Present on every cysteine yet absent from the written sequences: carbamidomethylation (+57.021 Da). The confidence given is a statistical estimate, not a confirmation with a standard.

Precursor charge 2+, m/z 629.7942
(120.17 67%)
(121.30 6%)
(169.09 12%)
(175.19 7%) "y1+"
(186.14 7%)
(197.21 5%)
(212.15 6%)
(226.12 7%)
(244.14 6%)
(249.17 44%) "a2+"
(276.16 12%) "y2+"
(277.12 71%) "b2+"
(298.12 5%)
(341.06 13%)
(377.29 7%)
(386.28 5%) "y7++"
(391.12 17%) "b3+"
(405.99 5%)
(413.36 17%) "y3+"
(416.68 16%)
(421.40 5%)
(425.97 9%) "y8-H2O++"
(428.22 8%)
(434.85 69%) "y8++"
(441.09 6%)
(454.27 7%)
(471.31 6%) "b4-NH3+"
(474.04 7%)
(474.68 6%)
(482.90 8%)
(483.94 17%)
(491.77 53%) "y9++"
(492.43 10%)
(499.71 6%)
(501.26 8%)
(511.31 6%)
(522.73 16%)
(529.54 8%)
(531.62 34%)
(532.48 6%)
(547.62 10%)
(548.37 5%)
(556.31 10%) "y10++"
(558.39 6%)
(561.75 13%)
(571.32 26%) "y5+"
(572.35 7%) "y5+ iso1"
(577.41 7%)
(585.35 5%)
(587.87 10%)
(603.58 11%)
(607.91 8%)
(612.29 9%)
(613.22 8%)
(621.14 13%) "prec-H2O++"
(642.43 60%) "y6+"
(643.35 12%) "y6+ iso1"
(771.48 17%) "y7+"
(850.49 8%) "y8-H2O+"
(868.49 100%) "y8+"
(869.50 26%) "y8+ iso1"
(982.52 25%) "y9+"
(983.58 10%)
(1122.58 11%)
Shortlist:
#1 FENPEASAHTR, confident, 99%
Modified residues: none | Cleavages seen: 9 of 10 | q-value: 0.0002 | Precursor neutral mass: 1257.574 Da | Order not fixed by the main ion series: S7-A8

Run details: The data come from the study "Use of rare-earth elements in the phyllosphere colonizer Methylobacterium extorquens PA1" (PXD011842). The specimen is from Methylorubrum extorquens PA1. The sample: strain: PA1; material: bacterial cells. Proteins were cut into peptides with trypsin. Instrument: Orbitrap Fusion (fragmentation by HCD). Low-resolution MS/MS; allow 0.5 m/z on fragment masses.